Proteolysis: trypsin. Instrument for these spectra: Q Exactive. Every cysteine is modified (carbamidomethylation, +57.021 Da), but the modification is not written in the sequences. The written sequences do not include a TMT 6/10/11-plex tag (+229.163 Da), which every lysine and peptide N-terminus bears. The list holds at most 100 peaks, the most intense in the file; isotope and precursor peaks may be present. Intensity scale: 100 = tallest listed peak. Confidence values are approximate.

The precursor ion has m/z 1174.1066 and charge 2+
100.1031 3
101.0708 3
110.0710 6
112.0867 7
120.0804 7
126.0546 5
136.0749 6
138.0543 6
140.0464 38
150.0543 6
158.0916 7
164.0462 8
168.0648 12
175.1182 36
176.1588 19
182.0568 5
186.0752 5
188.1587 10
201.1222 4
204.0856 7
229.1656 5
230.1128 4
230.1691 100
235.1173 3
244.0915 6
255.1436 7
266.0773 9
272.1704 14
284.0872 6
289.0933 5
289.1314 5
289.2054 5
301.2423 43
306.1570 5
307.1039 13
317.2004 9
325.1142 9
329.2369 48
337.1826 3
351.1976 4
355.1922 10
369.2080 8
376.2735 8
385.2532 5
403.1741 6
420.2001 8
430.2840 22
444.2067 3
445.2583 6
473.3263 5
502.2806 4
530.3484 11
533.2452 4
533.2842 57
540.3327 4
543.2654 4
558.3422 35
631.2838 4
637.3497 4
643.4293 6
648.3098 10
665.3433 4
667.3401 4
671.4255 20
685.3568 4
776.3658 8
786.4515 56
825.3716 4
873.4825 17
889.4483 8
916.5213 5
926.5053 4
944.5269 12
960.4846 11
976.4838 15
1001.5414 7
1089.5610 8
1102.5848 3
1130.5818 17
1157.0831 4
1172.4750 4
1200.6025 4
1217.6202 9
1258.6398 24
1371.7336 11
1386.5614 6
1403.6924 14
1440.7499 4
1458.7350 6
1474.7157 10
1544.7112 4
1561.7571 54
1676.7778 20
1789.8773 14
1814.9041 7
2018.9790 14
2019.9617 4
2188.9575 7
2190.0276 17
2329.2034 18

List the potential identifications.
  VTQLDSAGEQISLQDINMR	confident, 99%

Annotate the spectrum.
[(101.0708, "immonium Q"), (112.0867, "immonium R-NH3"), (158.0916, "y1-NH3"), (175.1182, "y1"), (201.1222, "internal-IS"), (230.1128, "internal-TQ"), (230.1691, "whole tag"), (244.0915, "internal-QD"), (289.1314, "y2-NH3"), (301.2423, "a1"), (306.1570, "y2"), (329.2369, "b1"), (403.1741, "y3-NH3"), (420.2001, "y3"), (430.2840, "b2"), (444.2067, "internal-QLDS"), (530.3484, "a3"), (533.2842, "y4"), (540.3327, "b3-H2O"), (558.3422, "b3"), (631.2838, "y5-NH3"), (643.4293, "a4"), (648.3098, "y5"), (671.4255, "b4"), (776.3658, "y6"), (786.4515, "b5"), (873.4825, "b6"), (889.4483, "y7"), (916.5213, "a7"), (926.5053, "b7-H2O"), (944.5269, "b7"), (976.4838, "y8"), (1001.5414, "b8"), (1089.5610, "y9"), (1102.5848, "a9"), (1130.5818, "b9"), (1200.6025, "y10-NH3"), (1217.6202, "y10"), (1258.6398, "b10"), (1371.7336, "b11"), (1403.6924, "y12"), (1440.7499, "b12-H2O"), (1474.7157, "y13"), (1561.7571, "y14"), (1676.7778, "y15"), (1789.8773, "y16"), (2018.9790, "y18")]

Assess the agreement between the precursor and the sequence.
The m/z calculates to 1174.1099, so the error is -2.8 ppm.

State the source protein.
Wiskott-Aldrich syndrome protein family member (NEMVEDRAFT_v1g129274, A7SRY9), residues 80 to 98.

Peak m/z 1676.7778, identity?
m/z 1676.7778: y15, the last 15 residues (DSAGEQISLQDINMR), charge 1+.

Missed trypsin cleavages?
Count: 0.